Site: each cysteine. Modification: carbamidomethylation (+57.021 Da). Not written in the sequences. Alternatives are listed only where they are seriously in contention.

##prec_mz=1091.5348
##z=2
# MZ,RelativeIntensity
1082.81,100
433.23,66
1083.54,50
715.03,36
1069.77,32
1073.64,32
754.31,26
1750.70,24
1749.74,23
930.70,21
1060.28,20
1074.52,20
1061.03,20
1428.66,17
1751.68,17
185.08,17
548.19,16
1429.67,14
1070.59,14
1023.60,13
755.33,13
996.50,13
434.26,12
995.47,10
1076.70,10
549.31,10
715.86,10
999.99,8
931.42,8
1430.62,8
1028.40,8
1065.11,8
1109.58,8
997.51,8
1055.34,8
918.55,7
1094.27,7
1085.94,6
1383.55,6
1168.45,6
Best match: K[+8.0142]GESQTDIEITR[+10.0083]EEDFTR[+10.0083] (prob. 99%)
PTMs: a heavy SILAC label on K1, a heavy SILAC label on R12 and a heavy SILAC label on R18
Elemental formula: C71[13C]18H144N16[15N]10O36
Calculated monoisotopic mass: 2181.0544 Da
Error: +0.3 ppm
From protein: T-complex protein 1 subunit gamma (CCT3, P49368)
Protein positions: 249-266
Species: Homo sapiens
Ion assignments: y1 = 185.08 | y3 = 433.23 | y3+i = 434.26 | y4 = 548.19 | y11^2 = 715.03 | b7 = 754.31 | b7+i = 755.33 | y15^2 = 930.70 | y16^2 = 995.47 | b9 = 996.50 | b9+i = 997.51 | y17^2 = 1023.60 | y8-18 = 1055.34 | y8 = 1073.64 | y8+i = 1074.52 | prec-18^2 = 1082.81 | b10 = 1109.58 | y9-18 = 1168.45 | y11 = 1428.66 | y11+i = 1429.67 | b15 = 1749.74 | b15+i = 1750.70

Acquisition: Source organism: Homo sapiens. Source instrument: Orbitrap Fusion. Fragment m/z values are accurate only to about 0.5.